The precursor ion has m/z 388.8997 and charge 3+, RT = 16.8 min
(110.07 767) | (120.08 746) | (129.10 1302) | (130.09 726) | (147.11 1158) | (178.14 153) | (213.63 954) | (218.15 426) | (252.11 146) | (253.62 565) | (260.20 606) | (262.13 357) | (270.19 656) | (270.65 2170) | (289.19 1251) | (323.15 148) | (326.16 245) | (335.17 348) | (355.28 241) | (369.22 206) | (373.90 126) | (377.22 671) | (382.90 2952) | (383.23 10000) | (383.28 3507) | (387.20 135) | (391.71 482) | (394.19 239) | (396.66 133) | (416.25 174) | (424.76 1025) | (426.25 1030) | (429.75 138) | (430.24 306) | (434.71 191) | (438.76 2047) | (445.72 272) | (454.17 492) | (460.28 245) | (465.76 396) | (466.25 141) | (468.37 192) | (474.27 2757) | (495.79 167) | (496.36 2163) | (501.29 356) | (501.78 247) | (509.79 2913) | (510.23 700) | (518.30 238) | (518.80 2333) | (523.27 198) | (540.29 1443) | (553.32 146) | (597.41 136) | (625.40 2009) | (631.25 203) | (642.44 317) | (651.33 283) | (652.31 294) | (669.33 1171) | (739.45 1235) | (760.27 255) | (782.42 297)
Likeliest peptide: RLILENHAAK, probability 99%
PTMs: none | Calculated monoisotopic mass: 1163.6775 Da | Mass error: -0.2 ppm | Share of listed intensity explained: 81% | Neutral mass: 1163.677 Da | Order taken from the database: R1-L2
Interpreted peaks: 147.11 = y1+, 218.15 = y2+, 289.19 = y3+, 426.25 = y4+, 213.63 = y4++, 540.29 = y5+, 270.65 = y5++, 669.33 = y6+, 335.17 = y6++, 782.42 = y7+, 391.71 = y7++, 270.19 = b2+, 383.28 = b3+, 496.36 = b4+, 625.40 = b5+, 739.45 = b6+, 438.76 = b7++, 474.27 = b8++, 509.79 = b9++, 129.10 = y1-H2O+, 130.09 = y1-NH3+, 523.27 = y5-NH3+, 262.13 = y5-NH3++, 651.33 = y6-H2O+, 652.31 = y6-NH3+, 326.16 = y6-H2O++, 495.79 = y9-H2O++, 429.75 = b7-H2O++, 430.24 = b7-NH3++, 465.76 = b8-NH3++, 355.28 = a3+, 597.41 = a5+, 382.90 = precursor-H2O+++, 383.23 = precursor-NH3+++, 252.11 = NH internal, 323.15 = NHA internal, 394.19 = NHAA internal, 110.07 = H immonium

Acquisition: Recorded for this sample: run type: standard. MS/MS fragmentation: HCD. The sample consists of synthetic peptides.